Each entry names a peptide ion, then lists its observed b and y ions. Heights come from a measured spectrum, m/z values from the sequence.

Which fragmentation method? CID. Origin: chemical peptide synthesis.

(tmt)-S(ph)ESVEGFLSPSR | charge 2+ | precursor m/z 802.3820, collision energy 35
262.15(2) = y2
359.20(29) = y3
397.17(15) = b1
446.24(31) = y4
496.26(3) = y9++
526.21(6) = b2
539.78(3) = y10++
559.32(12) = y5
604.30(11) = y11++
613.24(12) = b3
706.39(27) = y6
712.31(19) = b4
763.41(100) = y7
841.35(36) = b5
892.45(29) = y8
898.38(10) = b6
991.52(15) = y9
1045.44(19) = b7
1078.55(35) = y10
1158.53(20) = b8
1207.60(37) = y11
1245.56(6) = b9
1342.61(1) = b10
1429.65(8) = b11

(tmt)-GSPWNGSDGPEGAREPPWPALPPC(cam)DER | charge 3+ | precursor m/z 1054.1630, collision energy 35
304.16(8) = y2
374.22(4) = b2
387.17(1) = y6++
419.19(2) = y3
527.75(2) = y9++
657.36(5) = b4
669.32(5) = y11++
676.27(2) = y5
717.85(4) = y12++
771.40(44) = b5
773.32(23) = y6
782.37(1) = y13++
799.38(7) = b14++
828.42(5) = b6
860.42(4) = y14++
863.90(21) = b15++
886.41(9) = y7
895.94(10) = y15++
912.43(4) = b16++
915.45(6) = b7
924.45(32) = y16++
957.45(3) = y8
960.96(4) = b17++
988.97(5) = y17++
1030.48(100) = b8
1037.49(14) = y18++
1054.50(4) = y9
1066.00(62) = y19++
1087.50(6) = b9
1102.52(5) = b19++
1123.52(6) = y20++
1138.04(12) = b20++
1167.03(2) = y21++
1184.55(2) = b10
1194.58(51) = b21++
1195.55(40) = y22++
1240.58(3) = y10
1243.11(2) = b22++
1252.57(4) = y23++
1291.63(2) = b23++
1313.60(10) = b11
1337.63(4) = y11
1345.61(2) = y24++
1370.62(4) = b12
1371.65(3) = b24++
1394.13(8) = y25++
1429.16(90) = b25++
1434.68(30) = y12
1437.65(3) = y26++
1441.65(2) = b13
1493.69(19) = b26++
1563.73(3) = y13
1726.80(3) = b15

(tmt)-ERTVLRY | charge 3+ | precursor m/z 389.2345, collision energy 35
182.08(15) = y1
226.14(6) = y3++
258.16(100) = b2++
308.68(21) = b3++
338.18(18) = y2
358.22(18) = b4++
359.21(59) = b1
404.25(65) = y6++
414.76(29) = b5++
451.27(94) = y3
492.81(26) = b6++
550.33(41) = y4
651.38(38) = y5

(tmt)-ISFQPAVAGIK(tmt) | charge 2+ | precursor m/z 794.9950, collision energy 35
343.25(18) = b1
376.28(32) = y1
430.29(11) = b2
489.36(6) = y2
546.38(23) = y3
577.35(19) = b3
617.42(36) = y4
705.41(98) = b4
716.49(15) = y5
787.52(4) = y6
873.50(11) = b6
884.58(100) = y7
972.57(25) = b7
1012.64(13) = y8
1043.61(19) = b8
1100.63(11) = b9
1159.70(14) = y9
1213.71(21) = b10
1246.74(41) = y10

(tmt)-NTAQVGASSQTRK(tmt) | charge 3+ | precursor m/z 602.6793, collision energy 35
188.64(3) = y1++
266.69(3) = y2++
317.22(3) = y3++
344.21(11) = b1
376.28(31) = y1
381.25(3) = y4++
424.76(6) = y5++
445.26(16) = b2
468.28(8) = y6++
503.80(7) = y7++
516.30(26) = b3
532.38(28) = y2
581.84(100) = y9++
633.42(7) = y3
644.36(44) = b4
645.87(24) = y10++
681.39(34) = y11++
715.88(18) = b12++
731.91(46) = y12++
743.42(17) = b5
761.48(3) = y4
800.45(13) = b6
848.52(8) = y5
871.48(11) = b7
935.55(6) = y6
958.52(8) = b8
1006.58(3) = y7
1045.55(3) = b9
1063.61(11) = y8
1162.67(6) = y9
1173.61(1) = b10
1274.65(1) = b11
1290.73(2) = y10

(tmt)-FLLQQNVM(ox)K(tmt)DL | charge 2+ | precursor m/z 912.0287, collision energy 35
377.24(12) = b1
490.32(31) = b2
603.41(31) = b3
604.39(19) = y3
723.91(6) = y10++
731.47(31) = b4
751.42(19) = y4
788.97(31) = b9++
846.48(100) = b10++
850.49(12) = y5
859.52(38) = b5
964.53(12) = y6
973.57(6) = b6
1072.64(12) = b7
1092.59(12) = y7
1219.67(6) = b8
1220.65(19) = y8
1333.73(12) = y9
1446.82(6) = y10